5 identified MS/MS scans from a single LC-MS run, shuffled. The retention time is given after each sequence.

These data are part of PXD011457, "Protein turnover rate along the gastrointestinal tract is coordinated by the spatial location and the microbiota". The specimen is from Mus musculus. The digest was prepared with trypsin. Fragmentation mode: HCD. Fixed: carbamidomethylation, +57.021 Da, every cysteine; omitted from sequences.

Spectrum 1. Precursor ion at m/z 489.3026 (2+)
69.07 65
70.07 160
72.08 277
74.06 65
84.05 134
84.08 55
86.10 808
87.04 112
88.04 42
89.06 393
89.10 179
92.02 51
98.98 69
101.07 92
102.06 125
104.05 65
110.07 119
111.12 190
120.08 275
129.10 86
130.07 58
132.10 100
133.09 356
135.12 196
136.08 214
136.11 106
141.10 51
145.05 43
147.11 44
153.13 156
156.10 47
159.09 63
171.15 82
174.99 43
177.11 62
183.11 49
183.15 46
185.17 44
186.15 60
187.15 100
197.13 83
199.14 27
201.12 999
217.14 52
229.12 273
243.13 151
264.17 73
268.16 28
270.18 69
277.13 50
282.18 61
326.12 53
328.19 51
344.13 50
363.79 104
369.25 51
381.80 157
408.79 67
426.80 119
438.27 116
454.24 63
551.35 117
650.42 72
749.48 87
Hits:
* DIVVLGVEK(+6.02) (confidence 99%)
Fragment matches:
imm(V)	72.08
imm(E-H2O)	84.05
imm(L/I)	86.10
a(1)	88.04
imm(E)	102.06
y(1)-H2O	135.12
y(1)-NH3	136.11
y(1)	153.13
a(2)	201.12
b(2)	229.12
y(2)-H2O	264.17
internal VLG	270.18
y(2)	282.18
b(3)	328.19
internal VVLG	369.25
y(4)	438.27
y(5)	551.35
y(6)	650.42
y(7)	749.48
RT (min): 44.1

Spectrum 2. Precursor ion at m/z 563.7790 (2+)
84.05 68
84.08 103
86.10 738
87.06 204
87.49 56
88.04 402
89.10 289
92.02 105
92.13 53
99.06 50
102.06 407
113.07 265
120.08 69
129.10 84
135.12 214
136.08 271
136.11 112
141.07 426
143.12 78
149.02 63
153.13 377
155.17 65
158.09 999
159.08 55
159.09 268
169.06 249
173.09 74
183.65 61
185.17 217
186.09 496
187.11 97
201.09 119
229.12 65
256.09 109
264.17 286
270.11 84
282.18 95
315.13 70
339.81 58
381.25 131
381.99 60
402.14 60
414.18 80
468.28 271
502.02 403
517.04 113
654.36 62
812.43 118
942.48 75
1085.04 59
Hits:
* NAEGTWSVEK(+6.02) (confidence 99%)
Fragment matches:
imm(E-H2O)	84.05
a(1)	87.06
imm(E)	102.06
y(1)-H2O	135.12
y(1)-NH3	136.11
internal GT-H2O	141.07
y(1)	153.13
a(2)	158.09
internal GT	159.08
imm(W)	159.09
b(2)-NH3	169.06
internal AE-CO	173.09
b(2)	186.09
internal SV	187.11
internal AE	201.09
internal VE	229.12
y(2)-H2O	264.17
y(2)	282.18
b(3)	315.13
y(3)	381.25
y(4)	468.28
y(5)	654.36
y(7)	812.43
RT (min): 32.6

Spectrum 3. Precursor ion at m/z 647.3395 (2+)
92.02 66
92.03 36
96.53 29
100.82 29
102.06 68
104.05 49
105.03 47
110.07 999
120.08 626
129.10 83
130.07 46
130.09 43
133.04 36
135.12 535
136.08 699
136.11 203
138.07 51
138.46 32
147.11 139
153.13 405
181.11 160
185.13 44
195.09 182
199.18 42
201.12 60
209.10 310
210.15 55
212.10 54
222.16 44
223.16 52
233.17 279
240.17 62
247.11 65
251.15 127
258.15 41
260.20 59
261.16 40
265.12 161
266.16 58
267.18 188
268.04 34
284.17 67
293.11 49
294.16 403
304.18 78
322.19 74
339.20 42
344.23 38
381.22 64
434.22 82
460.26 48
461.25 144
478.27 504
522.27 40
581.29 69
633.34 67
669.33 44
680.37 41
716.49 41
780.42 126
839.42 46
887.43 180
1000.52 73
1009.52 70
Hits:
* VGHLDFFPNGGK(+6.02) (confidence 99%)
Fragment matches:
imm(H)	110.07
imm(F)	120.08
a(2)	129.10
y(1)-H2O	135.12
y(1)-NH3	136.11
y(1)	153.13
internal GH	195.09
y(2)	210.15
internal PN	212.10
internal HL-CO	223.16
internal HL	251.15
a(3)	266.16
y(3)	267.18
b(3)	294.16
y(4)	381.22
y(5)-NH3	461.25
y(5)	478.27
b(5)	522.27
b(6)	669.33
y(8)	887.43
y(9)	1000.52
RT (min): 43.9

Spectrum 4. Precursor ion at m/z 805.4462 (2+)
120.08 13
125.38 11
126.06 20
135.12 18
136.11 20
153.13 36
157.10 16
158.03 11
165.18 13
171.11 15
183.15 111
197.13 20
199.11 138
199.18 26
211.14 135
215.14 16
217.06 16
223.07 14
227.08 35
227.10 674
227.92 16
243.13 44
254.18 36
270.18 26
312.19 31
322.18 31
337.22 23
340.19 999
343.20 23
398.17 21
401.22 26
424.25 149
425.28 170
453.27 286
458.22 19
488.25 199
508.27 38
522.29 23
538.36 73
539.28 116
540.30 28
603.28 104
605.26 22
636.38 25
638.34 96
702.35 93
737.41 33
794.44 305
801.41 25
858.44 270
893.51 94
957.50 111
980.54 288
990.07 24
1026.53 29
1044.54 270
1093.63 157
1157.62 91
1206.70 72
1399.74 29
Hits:
* IPELLSVGVVDSM(+15.99)TK(+6.02) (confidence 99%)
Fragment matches:
y(1)-H2O	135.12
y(1)-NH3	136.11
y(1)	153.13
internal VG	157.10
a(2)	183.15
internal PE-CO	199.11
b(2)	211.14
internal EL-CO	215.14
internal PE	227.10
internal EL	243.13
y(2)	254.18
a(3)	312.19
b(3)-H2O	322.18
y(3)-CH4SO	337.22
b(3)	340.19
internal SVGV	343.20
y(3)	401.22
y(4)-CH4SO	424.25
a(4)	425.28
b(4)	453.27
y(4)	488.25
y(5)-CH4SO	539.28
y(5)	603.28
y(6)-CH4SO	638.34
y(6)	702.35
y(7)-CH4SO	737.41
y(8)-CH4SO	794.44
y(7)	801.41
y(8)	858.44
y(9)-CH4SO	893.51
y(9)	957.50
y(10)-CH4SO	980.54
y(10)-H2O	1026.53
y(10)	1044.54
y(11)-CH4SO	1093.63
y(11)	1157.62
y(12)-CH4SO	1206.70
y(13)	1399.74
RT (min): 53.7

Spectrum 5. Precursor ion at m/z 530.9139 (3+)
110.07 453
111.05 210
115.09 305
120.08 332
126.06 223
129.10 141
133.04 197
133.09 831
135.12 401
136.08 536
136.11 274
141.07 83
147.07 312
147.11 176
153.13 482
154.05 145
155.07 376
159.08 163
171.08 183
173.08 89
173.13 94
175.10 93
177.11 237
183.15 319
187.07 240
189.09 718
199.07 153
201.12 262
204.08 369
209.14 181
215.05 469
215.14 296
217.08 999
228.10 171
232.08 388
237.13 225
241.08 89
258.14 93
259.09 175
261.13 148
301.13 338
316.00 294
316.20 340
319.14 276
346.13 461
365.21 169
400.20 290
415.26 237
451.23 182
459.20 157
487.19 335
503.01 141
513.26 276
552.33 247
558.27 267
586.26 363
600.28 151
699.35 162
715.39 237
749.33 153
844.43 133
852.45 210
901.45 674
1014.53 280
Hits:
* ACSEELGEYHVYK(+6.02) (confidence 99%)
Fragment matches:
imm(H)	110.07
imm(C(cam))	133.04
y(1)-H2O	135.12
imm(Y)	136.08
y(1)-NH3	136.11
y(1)	153.13
a(2)	204.08
b(2)	232.08
y(2)	316.20
internal SEE	346.13
internal YHV	400.20
y(3)	415.26
y(7)^2+	451.23
internal GEYH	487.19
y(4)	552.33
y(5)	715.39
y(6)	844.43
y(7)	901.45
y(8)	1014.53
RT (min): 41.4